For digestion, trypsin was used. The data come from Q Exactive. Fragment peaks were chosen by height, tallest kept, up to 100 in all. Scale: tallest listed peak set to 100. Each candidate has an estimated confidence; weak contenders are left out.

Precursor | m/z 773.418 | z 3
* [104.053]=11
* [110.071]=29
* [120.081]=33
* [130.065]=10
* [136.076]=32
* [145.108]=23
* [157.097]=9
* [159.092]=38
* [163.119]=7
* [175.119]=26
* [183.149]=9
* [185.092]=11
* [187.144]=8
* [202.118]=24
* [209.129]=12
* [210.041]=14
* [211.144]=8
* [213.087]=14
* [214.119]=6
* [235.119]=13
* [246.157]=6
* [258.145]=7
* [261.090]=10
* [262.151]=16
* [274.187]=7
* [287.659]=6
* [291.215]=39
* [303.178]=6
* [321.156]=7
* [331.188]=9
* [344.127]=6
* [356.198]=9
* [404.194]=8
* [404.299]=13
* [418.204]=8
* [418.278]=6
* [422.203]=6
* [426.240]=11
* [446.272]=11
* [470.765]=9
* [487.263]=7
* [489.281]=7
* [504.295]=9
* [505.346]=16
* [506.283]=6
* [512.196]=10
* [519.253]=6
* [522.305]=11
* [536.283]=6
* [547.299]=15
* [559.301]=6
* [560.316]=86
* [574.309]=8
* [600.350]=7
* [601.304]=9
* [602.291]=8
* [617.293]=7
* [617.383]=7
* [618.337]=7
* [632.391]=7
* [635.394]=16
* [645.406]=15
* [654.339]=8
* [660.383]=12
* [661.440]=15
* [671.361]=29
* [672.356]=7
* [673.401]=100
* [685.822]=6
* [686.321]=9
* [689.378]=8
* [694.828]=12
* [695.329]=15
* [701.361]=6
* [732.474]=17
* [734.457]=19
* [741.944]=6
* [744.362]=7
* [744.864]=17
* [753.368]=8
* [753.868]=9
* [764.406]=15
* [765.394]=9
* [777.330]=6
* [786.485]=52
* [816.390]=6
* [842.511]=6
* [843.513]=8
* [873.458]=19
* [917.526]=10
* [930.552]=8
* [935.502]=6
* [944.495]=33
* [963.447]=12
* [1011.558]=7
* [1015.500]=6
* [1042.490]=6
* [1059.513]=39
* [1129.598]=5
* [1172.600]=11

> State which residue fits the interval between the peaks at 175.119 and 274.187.
Between the peaks lies a gap of 99.068, matching valine (V), for which the residue mass is 99.068.

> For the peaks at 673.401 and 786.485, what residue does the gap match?
A residue mass of 113.084, that of leucine or isoleucine (L/I), matches the observed gap of 113.084.

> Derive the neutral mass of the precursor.
2317.232 Da [(m/z − 1.00728) × 3].

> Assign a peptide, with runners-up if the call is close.
[iTRAQ4plex]-TSLNLLMETLNATTPHYVR - 99%

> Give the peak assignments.
673.401 -> b5 | 560.316 -> b4 | 786.485 -> b6 | 944.495 -> y8 | 136.076 -> Imm-Y | 671.361 -> y5 | 110.071 -> Imm-H | 175.119 -> y1 | 145.108 -> cleaved tag | 873.458 -> y7 | 645.406 -> a5 | 104.053 -> Imm-M | 446.272 -> b3 | 917.526 -> b7 | 654.339 -> y5-NH3 | 574.309 -> y4 | 274.187 -> y2 | 418.278 -> a3 | 287.659 -> y4^2 | 246.157 -> b1 | 701.361 -> y12^2 | 1129.598 -> b9-H2O

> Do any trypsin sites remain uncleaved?
No missed cleavages.

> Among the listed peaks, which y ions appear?
y1, y2, y4, y5, y7, y8 and y12.